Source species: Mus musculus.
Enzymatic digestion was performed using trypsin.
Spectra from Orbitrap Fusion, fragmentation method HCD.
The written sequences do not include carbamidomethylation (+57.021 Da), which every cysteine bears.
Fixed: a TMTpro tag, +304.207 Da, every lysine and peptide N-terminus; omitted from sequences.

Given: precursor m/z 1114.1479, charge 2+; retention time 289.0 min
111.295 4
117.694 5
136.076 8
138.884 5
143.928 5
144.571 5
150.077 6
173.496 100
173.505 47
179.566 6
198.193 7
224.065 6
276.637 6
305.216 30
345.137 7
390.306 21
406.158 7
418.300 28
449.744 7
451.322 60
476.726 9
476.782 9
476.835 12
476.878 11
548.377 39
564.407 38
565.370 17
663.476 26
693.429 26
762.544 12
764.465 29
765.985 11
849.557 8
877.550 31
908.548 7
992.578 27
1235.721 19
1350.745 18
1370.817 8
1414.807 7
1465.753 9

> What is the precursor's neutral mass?
That works out to 2226.281 Da: (m/z − 1.00728) × 2.

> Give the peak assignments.
y1 +K at 451.322, y2 +L at 564.407, y3 +V at 663.476, y4 +V at 762.544, y9 at 1235.721, y10 +N[Deamidated] at 1350.745, b1 +I at 418.300, b2 +F at 565.370, b3 +Q at 693.429, b4 +A at 764.465, b5 +L at 877.550, b6 +N[Deamidated] at 992.578, b11 at 1465.753, a1 at 390.306, a5 at 849.557, tag ion at 305.216

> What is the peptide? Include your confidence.
IFQALN[Deamidated]GATDEVVLK (prob. 0.99)

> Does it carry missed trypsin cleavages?
It has none.

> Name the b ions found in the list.
b1, b2, b3, b4, b5, b6 and b11.

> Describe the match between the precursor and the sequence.
The computed m/z is 1114.1451; the error is therefore +2.5 ppm.